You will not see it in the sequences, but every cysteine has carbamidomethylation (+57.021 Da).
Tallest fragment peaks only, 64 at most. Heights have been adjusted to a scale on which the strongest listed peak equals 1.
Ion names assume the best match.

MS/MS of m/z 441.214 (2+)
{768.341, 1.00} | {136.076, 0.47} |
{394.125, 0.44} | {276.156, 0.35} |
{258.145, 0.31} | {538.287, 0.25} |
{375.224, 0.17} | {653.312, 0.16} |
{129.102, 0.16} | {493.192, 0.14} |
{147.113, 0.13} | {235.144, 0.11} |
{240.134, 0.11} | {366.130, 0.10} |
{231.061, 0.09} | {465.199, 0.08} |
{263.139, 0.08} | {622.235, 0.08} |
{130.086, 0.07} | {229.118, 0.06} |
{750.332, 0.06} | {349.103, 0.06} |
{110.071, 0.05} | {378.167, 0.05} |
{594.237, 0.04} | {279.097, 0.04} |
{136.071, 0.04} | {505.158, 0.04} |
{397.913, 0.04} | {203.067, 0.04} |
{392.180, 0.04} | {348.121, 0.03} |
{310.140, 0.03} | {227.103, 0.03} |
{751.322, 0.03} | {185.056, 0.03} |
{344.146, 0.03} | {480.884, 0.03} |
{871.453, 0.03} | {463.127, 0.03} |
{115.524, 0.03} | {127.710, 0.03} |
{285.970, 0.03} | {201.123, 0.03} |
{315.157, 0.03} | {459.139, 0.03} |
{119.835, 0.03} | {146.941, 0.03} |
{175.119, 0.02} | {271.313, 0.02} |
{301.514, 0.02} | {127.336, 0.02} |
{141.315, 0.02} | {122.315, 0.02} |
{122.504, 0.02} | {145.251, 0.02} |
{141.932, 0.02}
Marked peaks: 147.113 -> y1; 276.156 -> y2; 375.224 -> y3; 538.287 -> y4; 653.312 -> y5; 768.341 -> y6; 229.118 -> b2; 344.146 -> b3; 129.102 -> y1-H2O; 130.086 -> y1-NH3; 258.145 -> y2-H2O; 750.332 -> y6-H2O; 751.322 -> y6-NH3; 201.123 -> a2; 203.067 -> int N(+0.98)D-CO; 231.061 -> int N(+0.98)D; 235.144 -> int YV-CO; 263.139 -> int YV; 279.097 -> int DY; 378.167 -> int DYV; 392.180 -> int YVE; 394.125 -> int N(+0.98)DY; 493.192 -> int N(+0.98)DYV; 136.076 -> Y immonium
Sequence: IN(+0.98)DYVEK, 99%
Modifications: deamidation on N2
Matched intensity: 78%
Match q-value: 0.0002

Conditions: The sample under study is from Homo sapiens. Recorded for this sample: strain: TC-71; material: extracellular vesicles from cell culture medium; health: Ewing sarcoma; medium: IMDM with 10% vesicle-depleted fetal bovine serum; time: 24 h conditioning; extract: RIPA lysate, tryptic digest. Digestion: trypsin. Acquisition was done on Q Exactive.